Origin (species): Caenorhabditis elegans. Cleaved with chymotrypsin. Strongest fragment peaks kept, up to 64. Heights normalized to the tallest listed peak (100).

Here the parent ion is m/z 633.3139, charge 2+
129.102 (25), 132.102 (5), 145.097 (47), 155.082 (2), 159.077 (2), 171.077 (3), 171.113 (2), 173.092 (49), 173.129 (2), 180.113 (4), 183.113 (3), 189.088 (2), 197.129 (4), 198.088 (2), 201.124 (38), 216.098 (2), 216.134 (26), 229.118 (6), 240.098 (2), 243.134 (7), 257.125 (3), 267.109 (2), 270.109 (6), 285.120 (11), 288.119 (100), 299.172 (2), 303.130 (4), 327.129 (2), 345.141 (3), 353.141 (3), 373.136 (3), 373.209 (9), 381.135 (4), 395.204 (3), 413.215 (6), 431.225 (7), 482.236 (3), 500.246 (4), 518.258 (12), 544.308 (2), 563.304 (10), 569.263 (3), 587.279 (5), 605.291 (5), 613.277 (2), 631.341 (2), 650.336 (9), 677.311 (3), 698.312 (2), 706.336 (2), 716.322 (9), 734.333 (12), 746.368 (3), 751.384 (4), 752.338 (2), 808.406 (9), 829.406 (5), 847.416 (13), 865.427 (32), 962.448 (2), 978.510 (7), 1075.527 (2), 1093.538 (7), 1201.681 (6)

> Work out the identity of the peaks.
y1 (132.102); a2 (145.097); b2-H2O (155.082); internal GT (159.077); internal TS-H2O (171.077); internal IG (171.113); b2 (173.092); internal TS (189.088); internal GGT-H2O (198.088); internal DI-CO (201.124); internal GGT (216.098); internal SK (216.134); internal DI (229.118); y2-H2O (243.134); b3-H2O (270.109); b3 (288.119); internal GGTS (303.130); y5 (563.304); y6 (650.336); y7 (751.384); y8 (808.406); y9-H2O (847.416); y9 (865.427); y10 (978.510); y11-H2O (1075.527); y11 (1093.538)

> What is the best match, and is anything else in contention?
TADIGGTSKSSEL
P(correct): 0.99